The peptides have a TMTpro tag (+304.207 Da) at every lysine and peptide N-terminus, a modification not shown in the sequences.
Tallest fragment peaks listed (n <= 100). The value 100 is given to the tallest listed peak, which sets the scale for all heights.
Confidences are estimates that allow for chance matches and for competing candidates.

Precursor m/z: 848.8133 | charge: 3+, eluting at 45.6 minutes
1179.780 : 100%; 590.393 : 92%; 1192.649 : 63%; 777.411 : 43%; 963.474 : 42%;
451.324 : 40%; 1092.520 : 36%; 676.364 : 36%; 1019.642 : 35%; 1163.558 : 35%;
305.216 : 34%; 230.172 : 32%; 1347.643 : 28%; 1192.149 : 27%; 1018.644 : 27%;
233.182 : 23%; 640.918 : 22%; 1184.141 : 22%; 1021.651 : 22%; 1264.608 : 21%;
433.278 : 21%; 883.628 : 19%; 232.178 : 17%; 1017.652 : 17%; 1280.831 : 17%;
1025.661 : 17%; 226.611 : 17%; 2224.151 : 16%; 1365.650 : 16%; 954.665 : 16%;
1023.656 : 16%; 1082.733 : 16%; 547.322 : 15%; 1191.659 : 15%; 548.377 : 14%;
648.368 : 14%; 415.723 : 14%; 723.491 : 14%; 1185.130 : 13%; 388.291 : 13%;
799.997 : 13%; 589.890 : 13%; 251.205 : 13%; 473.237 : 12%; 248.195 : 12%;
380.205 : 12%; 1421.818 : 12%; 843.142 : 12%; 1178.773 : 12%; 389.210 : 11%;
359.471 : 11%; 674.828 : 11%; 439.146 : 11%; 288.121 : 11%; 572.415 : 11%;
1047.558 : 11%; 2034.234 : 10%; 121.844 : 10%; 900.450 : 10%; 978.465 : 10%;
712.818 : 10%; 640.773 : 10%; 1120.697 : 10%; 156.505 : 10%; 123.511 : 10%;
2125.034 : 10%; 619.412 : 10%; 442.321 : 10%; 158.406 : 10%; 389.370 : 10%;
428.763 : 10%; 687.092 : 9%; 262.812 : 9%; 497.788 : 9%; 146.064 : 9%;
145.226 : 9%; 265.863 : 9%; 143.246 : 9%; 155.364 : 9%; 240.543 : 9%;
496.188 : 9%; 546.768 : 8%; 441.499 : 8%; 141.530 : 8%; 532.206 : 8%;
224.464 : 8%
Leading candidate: QNETADEATTPQAKK (99%)
Mods: only the fixed ones; Elemental formula: C90[13C]21H185N23[15N]6O37; Error: +6.6 ppm; Share of listed intensity explained: 45%; Cleavages seen: 13 of 14; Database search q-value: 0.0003; Organism: Mus musculus; Neutral mass: 2543.418 Da; Order not shown by the fragments: A5-D6
Annotated peaks: {"451.324": "y1", "883.628": "y2", "442.321": "y2²⁺", "954.665": "y3", "1082.733": "y4", "1179.780": "y5", "590.393": "y5²⁺", "1280.831": "y6", "640.918": "y6²⁺", "433.278": "b1", "547.322": "b2", "676.364": "b3", "777.411": "b4", "963.474": "b6", "1092.520": "b7", "1163.558": "b8", "1264.608": "b9", "1365.650": "b10", "1047.558": "b14²⁺", "1347.643": "b10-H2O", "648.368": "a3", "843.142": "precursor-NH3³⁺", "288.121": "int. TAD", "305.216": "intact tag"}

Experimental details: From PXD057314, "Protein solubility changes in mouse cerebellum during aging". In terms of species, the sample is from Mus musculus. Conditions of this sample: run type: fraction series; material: cerebellum; fraction: 64. Digestion was done with trypsin. Spectra from Orbitrap Exploris 480, fragmentation method HCD.